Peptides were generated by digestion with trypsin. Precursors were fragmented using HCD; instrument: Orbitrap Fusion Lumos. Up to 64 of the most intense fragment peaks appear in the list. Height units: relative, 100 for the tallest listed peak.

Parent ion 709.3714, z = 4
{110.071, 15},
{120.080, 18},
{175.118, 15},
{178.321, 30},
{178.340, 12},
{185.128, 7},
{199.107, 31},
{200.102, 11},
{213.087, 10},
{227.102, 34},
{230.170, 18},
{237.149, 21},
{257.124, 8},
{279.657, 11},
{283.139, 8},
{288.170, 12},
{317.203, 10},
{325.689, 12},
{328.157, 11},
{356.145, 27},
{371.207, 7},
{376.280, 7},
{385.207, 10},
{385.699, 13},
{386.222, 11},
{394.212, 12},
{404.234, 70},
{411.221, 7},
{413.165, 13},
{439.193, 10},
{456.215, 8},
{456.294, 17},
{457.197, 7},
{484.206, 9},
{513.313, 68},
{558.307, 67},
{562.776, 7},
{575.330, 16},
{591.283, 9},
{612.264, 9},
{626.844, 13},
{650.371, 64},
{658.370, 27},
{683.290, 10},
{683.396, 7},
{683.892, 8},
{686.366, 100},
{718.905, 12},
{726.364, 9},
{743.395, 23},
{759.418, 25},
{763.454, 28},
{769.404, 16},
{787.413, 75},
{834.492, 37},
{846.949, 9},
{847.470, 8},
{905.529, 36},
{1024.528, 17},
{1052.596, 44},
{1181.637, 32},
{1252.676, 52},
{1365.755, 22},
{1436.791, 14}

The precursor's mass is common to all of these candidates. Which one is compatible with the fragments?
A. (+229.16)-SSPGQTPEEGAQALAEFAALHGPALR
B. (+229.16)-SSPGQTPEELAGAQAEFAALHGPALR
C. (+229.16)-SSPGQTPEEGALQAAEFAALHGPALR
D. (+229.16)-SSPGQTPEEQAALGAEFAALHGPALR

A, namely (+229.16)-SSPGQTPEEGAQALAEFAALHGPALR. Matching the b and y ions to the spectrum gives 21 for A, 19 for B, 19 for C and 19 for D.

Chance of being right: 0.99
Marked peaks: 175.118 = y1, 456.294 = y4, 513.313 = y5, 650.371 = y6, 325.689 = y6(2+), 763.454 = y7, 834.492 = y8, 905.529 = y9, 1052.596 = y10, 1181.637 = y11, 1252.676 = y12, 626.844 = y12(2+), 1365.755 = y13, 1436.791 = y14, 718.905 = y14(2+), 1024.528 = y20(2+), 317.203 = b1, 404.234 = b2, 558.307 = b4, 686.366 = b5, 787.413 = b6, 386.222 = b2-H2O, 769.404 = b6-H2O, 658.370 = a5, 759.418 = a6, 185.128 = int(AL), 199.107 = int(TP), 200.102 = int(AQ), 227.102 = int(PE), 257.124 = int(GAQ), 283.139 = int(PGQ), 356.145 = int(PEE), 385.207 = int(ALAE), 413.165 = int(PEEG), 484.206 = int(PEEGA), 612.264 = int(PEEGAQ), 110.071 = imm(H), 120.080 = imm(F), 230.170 = intact tag